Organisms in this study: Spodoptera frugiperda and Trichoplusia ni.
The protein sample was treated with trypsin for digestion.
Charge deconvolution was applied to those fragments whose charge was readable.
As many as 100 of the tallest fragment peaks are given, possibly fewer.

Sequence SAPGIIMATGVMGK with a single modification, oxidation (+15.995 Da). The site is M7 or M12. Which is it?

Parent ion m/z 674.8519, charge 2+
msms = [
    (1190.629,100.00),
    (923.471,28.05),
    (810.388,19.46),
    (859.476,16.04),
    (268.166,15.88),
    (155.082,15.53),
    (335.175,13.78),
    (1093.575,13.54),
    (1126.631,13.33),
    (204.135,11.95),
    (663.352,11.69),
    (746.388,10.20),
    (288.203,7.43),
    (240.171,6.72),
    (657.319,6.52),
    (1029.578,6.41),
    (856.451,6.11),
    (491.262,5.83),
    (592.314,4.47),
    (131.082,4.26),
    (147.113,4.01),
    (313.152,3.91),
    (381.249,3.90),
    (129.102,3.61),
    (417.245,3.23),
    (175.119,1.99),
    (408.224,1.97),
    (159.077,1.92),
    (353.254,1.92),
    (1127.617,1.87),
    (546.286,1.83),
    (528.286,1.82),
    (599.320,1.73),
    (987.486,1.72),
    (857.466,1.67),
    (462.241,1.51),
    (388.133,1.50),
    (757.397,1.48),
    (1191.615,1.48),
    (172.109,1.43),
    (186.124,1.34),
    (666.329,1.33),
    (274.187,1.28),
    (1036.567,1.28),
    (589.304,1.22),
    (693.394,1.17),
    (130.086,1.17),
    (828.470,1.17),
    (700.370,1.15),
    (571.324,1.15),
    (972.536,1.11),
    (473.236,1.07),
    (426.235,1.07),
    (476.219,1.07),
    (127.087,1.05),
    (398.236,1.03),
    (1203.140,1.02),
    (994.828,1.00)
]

It is on M7, making the peptide SAPGIIM(ox)ATGVMGK. M7, not M12, is consistent with y3 at 335.175, y5 at 491.262 and y7 at 663.352.

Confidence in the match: 0.99
Assignments: int(PG-CO) (127.087) | y1-H2O (129.102) | y1-NH3 (130.086) | a2 (131.082) | y1 (147.113) | int(PG) (155.082) | b2 (159.077) | y2-H2O (186.124) | y2 (204.135) | int(PGI) (268.166) | b4 (313.152) | y3 (335.175) | int(PGII) (381.249) | b5-H2O (408.224) | b5 (426.235) | y9 2+ (462.241) | y5 (491.262) | int(PGIIM(ox)) (528.286) | y6 (592.314) | int(PGIIM(ox)A) (599.320) | y7 (663.352) | b8-CH4SO (693.394) | y8-CH4SO (746.388) | b8 (757.397) | y8 (810.388) | y9-CH4SO (859.476) | y9 (923.471) | y11-CH4SO (1029.578) | y11 (1093.575) | y12-CH4SO (1126.631) | y12 (1190.629)